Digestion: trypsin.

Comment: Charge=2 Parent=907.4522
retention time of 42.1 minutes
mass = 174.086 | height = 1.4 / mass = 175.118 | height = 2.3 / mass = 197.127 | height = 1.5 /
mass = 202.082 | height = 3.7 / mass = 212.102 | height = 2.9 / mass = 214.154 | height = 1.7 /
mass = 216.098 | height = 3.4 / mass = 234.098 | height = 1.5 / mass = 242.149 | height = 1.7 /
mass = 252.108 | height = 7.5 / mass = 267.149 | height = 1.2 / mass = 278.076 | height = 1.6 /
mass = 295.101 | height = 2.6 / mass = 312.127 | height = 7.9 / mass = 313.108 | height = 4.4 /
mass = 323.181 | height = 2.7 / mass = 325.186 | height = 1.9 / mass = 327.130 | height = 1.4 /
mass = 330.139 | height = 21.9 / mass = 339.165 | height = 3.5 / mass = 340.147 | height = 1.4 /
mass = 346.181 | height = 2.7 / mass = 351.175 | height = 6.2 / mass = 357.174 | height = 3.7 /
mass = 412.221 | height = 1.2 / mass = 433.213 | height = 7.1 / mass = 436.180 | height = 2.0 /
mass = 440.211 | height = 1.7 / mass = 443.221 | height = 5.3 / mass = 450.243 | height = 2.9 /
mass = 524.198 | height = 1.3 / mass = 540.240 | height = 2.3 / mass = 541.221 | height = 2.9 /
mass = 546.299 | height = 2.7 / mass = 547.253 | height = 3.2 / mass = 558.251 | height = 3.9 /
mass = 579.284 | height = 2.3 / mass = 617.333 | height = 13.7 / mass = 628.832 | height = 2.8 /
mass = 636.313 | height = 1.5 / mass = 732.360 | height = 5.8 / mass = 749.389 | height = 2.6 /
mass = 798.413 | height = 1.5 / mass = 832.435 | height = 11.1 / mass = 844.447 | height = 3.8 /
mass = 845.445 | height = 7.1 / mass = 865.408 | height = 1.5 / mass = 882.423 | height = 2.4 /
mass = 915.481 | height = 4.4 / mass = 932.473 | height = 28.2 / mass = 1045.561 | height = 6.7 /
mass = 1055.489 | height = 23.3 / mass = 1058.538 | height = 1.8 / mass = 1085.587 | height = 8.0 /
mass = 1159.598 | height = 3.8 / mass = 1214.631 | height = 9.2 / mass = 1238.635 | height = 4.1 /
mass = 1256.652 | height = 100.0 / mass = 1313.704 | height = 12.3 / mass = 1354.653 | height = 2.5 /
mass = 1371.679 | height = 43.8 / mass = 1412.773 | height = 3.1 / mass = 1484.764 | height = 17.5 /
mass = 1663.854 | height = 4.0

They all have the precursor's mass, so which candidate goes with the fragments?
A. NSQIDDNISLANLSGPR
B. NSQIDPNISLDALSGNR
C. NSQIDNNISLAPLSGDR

B, NSQIDPNISLDALSGNR. Looking at matched b and y ions, we get 9 for A, 19 for B and 10 for C.

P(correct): 99%
Explained peaks:
174.086: a2
175.118: y1
202.082: b2
212.102: PN internal
214.154: QI-CO internal
216.098: SQ internal
242.149: QI internal
312.127: b3-H2O
313.108: b3-NH3
325.186: PNI internal
327.130: DPN internal
330.139: b3
346.181: y3
357.174: QID internal
433.213: y4
440.211: IDPN internal
443.221: b4
540.240: b5-H2O
541.221: b5-NH3
546.299: y5
558.251: b5
617.333: y6
628.832: y12^2
732.360: y7
845.445: y8
865.408: b8-NH3
882.423: b8
932.473: y9
1045.561: y10
1159.598: y11
1238.635: y12-H2O
1256.652: y12
1354.653: y13-NH3
1371.679: y13
1484.764: y14